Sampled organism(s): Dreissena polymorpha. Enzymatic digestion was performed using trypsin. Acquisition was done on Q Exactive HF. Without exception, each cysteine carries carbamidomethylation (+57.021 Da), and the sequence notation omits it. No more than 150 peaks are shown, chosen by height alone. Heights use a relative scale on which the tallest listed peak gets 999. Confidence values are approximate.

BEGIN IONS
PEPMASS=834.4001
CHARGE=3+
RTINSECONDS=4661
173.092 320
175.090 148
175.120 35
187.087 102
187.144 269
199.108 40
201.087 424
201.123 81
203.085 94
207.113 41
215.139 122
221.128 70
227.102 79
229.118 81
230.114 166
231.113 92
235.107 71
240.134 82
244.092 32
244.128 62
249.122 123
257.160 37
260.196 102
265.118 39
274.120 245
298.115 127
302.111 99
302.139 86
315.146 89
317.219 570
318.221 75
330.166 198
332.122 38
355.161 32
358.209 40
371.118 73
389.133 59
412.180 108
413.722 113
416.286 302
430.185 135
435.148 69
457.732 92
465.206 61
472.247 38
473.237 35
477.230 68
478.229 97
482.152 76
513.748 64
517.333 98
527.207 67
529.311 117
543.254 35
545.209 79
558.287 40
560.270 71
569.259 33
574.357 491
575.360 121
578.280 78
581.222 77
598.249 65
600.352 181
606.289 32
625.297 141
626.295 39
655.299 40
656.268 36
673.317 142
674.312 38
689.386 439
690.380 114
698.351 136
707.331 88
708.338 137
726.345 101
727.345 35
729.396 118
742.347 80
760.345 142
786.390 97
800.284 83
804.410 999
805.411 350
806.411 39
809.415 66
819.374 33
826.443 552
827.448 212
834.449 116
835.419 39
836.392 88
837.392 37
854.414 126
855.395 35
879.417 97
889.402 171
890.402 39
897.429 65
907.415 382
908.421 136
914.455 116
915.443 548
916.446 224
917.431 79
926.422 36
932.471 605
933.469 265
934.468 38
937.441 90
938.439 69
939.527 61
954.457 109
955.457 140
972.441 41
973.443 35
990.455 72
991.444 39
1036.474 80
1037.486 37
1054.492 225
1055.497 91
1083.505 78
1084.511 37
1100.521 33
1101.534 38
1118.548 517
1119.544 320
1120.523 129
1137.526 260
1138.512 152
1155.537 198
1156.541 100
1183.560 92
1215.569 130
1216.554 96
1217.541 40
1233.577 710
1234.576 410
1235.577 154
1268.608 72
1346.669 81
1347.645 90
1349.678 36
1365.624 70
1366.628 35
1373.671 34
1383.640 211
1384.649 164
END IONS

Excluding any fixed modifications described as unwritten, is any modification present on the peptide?
Negative.

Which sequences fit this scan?
AETQKDSFFTIDWQDDGTVGIK
Probability: 0.99
Close rivals: none

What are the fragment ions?
mz,ion
260.20,y2
317.22,y3
416.29,y4
517.33,y5
574.36,y6
689.39,y7
804.41,y8
932.47,y9
1118.55,y10
1233.58,y11
1346.67,y12
972.44,y17^2
1100.52,y19^2
1215.57,y21^2
201.09,b2
302.14,b3
430.19,b4
558.29,b5
673.32,b6
760.35,b7
907.42,b8
1054.49,b9
1155.54,b10
578.28,b10^2
1268.61,b11
1383.64,b12
786.39,y8-H2O
914.46,y9-H2O
915.44,y9-NH3
457.73,y9-H2O^2
1101.53,y10-NH3
1216.55,y11-NH3
412.18,b4-H2O
655.30,b6-H2O
742.35,b7-H2O
889.40,b8-H2O
1036.47,b9-H2O
1137.53,b10-H2O
1138.51,b10-NH3
569.26,b10-H2O^2
1365.62,b12-H2O
173.09,a2
879.42,a8
187.14,internal TI-CO
201.12,internal TV
207.11,internal SF-CO
215.14,internal TI
221.13,internal FT-CO
229.12,internal ID
230.11,internal TQ
231.11,internal FT-H2O
235.11,internal SF
244.09,internal QD
244.13,internal KD
249.12,internal FT
257.16,internal QK
274.12,internal DW-CO
302.11,internal DW
315.15,internal WQ
330.17,internal TID
358.21,internal TQK
389.13,internal DDGT
473.24,internal TQKD
478.23,internal KDSF
543.25,internal IDWQ
318.22,y3 isotope
575.36,y6 isotope
805.41,y8 isotope
806.41,y8 2nd isotope
890.40,b8-H2O isotope
908.42,b8 isotope
916.45,y9-NH3 isotope
933.47,y9 isotope
934.47,y9 2nd isotope
1037.49,b9-H2O isotope
1055.50,b9 isotope
1119.54,y10 isotope
1156.54,b10 isotope
1234.58,y11 isotope
1235.58,y11 2nd isotope
1366.63,b12-H2O isotope
1384.65,b12 isotope

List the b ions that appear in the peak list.
b2, b3, b4, b5, b6, b7, b8, b9, b10, b11 and b12.

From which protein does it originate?
Fascin (DPMN_023724, A0A9D4LMM8), residues 329 to 350.